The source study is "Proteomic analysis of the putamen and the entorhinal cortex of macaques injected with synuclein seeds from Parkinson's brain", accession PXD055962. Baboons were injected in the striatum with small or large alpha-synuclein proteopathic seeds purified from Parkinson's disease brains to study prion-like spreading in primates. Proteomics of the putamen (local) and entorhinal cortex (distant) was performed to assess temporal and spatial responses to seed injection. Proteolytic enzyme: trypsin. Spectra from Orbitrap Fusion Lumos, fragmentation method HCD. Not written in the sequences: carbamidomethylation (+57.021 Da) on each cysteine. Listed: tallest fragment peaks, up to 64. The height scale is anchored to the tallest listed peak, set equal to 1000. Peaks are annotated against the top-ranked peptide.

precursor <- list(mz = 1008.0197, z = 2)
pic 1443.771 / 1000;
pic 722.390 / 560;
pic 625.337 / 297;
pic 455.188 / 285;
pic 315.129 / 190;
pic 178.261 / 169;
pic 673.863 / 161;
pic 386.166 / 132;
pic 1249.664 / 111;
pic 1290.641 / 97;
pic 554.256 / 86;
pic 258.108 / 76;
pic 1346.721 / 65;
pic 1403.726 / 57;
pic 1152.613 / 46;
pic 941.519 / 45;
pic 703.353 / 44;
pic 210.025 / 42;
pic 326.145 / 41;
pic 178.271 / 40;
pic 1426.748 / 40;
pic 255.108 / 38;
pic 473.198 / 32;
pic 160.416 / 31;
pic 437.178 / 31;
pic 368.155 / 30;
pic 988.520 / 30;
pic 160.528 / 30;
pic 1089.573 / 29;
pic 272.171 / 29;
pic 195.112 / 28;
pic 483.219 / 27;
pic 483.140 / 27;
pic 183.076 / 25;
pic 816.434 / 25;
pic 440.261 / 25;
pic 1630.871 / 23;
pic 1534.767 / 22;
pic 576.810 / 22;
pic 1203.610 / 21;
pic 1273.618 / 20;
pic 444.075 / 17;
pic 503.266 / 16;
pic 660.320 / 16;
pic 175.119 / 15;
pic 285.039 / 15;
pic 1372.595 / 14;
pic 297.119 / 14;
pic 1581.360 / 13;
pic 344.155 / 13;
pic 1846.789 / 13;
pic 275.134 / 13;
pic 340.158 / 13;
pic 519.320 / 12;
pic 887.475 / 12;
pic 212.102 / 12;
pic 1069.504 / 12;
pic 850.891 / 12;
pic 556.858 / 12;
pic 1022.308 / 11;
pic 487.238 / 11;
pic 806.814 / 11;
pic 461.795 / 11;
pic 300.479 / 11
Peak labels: 175.119 (y1) | 272.171 (y2) | 440.261 (y4) | 941.519 (y9) | 1152.613 (y11) | 576.810 (y11++) | 1249.664 (y12) | 625.337 (y12++) | 1346.721 (y13) | 673.863 (y13++) | 1443.771 (y14) | 722.390 (y14++) | 258.108 (b3) | 315.129 (b4) | 386.166 (b5) | 473.198 (b6) | 1426.748 (y14-NH3) | 183.076 (b2-H2O) | 297.119 (b4-H2O) | 368.155 (b5-H2O) | 455.188 (b6-H2O) | 554.256 (b7-H2O) | 195.112 (PP internal) | 212.102 (PN internal)
Leading candidate: [Acetyl]-SAGGASVPPPPNPAVSFPAPR
Certainty: 0.99
Chemical formula: C91H139N25O27 | Calculated mass: 2014.0272 Da | Explained intensity: 75% | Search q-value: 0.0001 | Measured neutral mass: 2014.025 Da